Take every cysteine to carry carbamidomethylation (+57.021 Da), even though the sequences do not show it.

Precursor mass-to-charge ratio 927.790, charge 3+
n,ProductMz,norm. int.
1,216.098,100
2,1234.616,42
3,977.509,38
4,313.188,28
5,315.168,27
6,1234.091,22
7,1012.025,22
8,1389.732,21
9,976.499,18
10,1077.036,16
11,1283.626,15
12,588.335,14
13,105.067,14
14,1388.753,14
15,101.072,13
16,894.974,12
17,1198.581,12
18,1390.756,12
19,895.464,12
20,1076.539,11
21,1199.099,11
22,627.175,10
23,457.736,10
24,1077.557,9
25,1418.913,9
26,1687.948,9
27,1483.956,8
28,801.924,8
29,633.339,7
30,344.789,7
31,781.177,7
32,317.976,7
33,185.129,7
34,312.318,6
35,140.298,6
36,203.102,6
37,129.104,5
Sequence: SQVADEEAYSVDYARPEAVLPSKEK
Probability correct: 90%
Also possible: none in contention
Mods: none | Elemental formula: C121H189N31O44 | Theoretical neutral mass: 2780.3505 Da | Intensity explained: 54% | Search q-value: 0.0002 | Protein match: WRC domain-containing protein (AXG93_3612s1310, A0A176WB32) | Residues: 77-101 | Taxon: Marchantia polymorpha | Residues the ladder does not order: S1-Q2, D5-E6, S10-V11, D12-L20, P21-K25
Explained peaks:
b2: 216.098
internal PSK: 313.188
b3: 315.168
y22^2+: 1234.091
y18^2+: 1012.025
y17^2+: 976.499
y19^2+ isotope: 1077.036
y23^2+: 1283.626
y5: 588.335
immonium Q: 101.072
y16^2+: 894.974
y21^2+: 1198.581
y19^2+: 1076.539
y14^2+: 801.924

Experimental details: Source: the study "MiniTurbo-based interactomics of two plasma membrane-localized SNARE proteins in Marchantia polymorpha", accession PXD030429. The sample analysed here came from Marchantia polymorpha. enzyme=trypsin. Data were collected with HCD fragmentation on Q Exactive.